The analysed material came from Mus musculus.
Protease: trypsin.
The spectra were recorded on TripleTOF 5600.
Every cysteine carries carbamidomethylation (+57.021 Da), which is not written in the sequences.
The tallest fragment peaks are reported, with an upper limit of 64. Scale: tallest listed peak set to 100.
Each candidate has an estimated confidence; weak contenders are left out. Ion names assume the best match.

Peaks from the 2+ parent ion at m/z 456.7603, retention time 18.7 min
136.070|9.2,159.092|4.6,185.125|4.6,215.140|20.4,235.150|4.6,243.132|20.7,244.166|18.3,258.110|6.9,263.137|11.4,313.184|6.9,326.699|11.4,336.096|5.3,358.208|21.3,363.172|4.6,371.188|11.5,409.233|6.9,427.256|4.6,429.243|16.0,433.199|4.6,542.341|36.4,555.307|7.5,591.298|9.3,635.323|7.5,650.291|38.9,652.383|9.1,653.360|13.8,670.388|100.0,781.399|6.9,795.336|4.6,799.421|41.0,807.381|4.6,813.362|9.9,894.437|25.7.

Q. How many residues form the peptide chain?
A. 8 residues long.

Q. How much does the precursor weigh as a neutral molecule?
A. 911.506 Da [(m/z − 1.00728) × 2].

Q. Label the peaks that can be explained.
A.
244.166: y2 +PK
358.208: y3 +N
429.243: y4 +A
670.388: y6 +QL
799.421: y7 +E
243.132: b2 +IE
371.188: b3 +Q
555.307: b5 +LA
653.360: y6-NH3
215.140: a2
313.184: internal-QLA

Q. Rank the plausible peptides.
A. IEQLANPK
How sure: 0.99

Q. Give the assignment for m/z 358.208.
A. It is y3 at m/z 358.208: the last 3 residues (NPK), charge 1+.

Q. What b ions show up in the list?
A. b2, b3 and b5.

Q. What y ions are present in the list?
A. y2, y3, y4, y6 and y7.

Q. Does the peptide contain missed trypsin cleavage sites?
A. None.